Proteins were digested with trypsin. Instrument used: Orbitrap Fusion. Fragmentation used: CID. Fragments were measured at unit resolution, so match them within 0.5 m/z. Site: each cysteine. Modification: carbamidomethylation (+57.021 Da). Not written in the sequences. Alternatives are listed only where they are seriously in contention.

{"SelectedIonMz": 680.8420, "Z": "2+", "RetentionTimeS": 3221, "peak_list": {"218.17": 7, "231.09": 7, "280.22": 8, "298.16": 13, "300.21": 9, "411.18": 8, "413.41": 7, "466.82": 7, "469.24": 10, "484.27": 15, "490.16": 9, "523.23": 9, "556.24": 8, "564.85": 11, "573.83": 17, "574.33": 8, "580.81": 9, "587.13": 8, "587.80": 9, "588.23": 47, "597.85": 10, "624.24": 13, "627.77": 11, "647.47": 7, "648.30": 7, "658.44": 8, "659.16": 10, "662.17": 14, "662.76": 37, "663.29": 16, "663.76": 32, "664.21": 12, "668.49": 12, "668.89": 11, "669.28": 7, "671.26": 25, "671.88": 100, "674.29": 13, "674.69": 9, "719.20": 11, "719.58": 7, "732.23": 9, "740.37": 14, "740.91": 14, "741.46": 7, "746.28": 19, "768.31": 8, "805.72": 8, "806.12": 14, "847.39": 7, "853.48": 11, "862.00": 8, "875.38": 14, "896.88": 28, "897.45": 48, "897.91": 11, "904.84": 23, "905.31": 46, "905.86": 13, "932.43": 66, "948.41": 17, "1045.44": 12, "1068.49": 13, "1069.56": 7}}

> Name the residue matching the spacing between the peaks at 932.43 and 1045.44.
The interval measures 113.01 and matches leucine or isoleucine (L/I), residue mass 113.08.

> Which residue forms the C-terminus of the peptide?
The residue is arginine (R).

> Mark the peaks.
484.27: y4, 746.28: y6 +FD, 875.38: y7 +E, 932.43: y8 +G, 466.82: y8(2+), 1045.44: y9 +I, 523.23: y9(2+), 573.83: y10(2+) +T, 298.16: b3-18, 411.18: b4-18, 671.88: prec-18(2+)

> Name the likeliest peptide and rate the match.
LTTIGEFDHTAR, 0.99

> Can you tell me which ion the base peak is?
m/z 671.88 corresponds to prec-18(2+), i.e. the whole peptide after loss of water.

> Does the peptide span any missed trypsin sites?
No.

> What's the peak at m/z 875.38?
At m/z 875.38: y7, corresponding to the last 7 residues (EFDHTAR), charge 1+.